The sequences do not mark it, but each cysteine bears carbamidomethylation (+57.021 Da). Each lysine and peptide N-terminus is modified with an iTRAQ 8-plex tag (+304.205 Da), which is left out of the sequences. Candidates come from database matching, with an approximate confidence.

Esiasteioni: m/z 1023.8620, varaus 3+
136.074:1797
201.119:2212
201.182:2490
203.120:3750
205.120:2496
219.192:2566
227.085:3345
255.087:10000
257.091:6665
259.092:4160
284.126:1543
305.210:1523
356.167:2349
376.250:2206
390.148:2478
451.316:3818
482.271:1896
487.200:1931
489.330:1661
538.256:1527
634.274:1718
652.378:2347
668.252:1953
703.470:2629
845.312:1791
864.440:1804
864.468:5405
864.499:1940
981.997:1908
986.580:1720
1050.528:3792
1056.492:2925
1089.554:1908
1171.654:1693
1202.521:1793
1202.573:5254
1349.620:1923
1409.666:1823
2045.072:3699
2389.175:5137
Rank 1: AITLPGEGEIM(+15.99)DLMEVADPDAVHAVR
Certainty: favoured
Close rivals: AITLPGEGEIMDLM(+15.99)EVADPDAVHAVR [outside chance]
The fragments leave the site open.
Ions assigned for the leading candidate: cleaved tag at 305.210 | b1 at 376.250 | b2 at 489.330 | y6 at 652.378 | b4 at 703.470 | y8 at 864.468 | b7 at 986.580 | y10 at 1050.528 | y13 at 1409.666

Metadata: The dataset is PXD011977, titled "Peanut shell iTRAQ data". The sample analysed here came from Arachis hypogaea. The digesting enzyme was trypsin. Note that the instrument was TripleTOF 5600.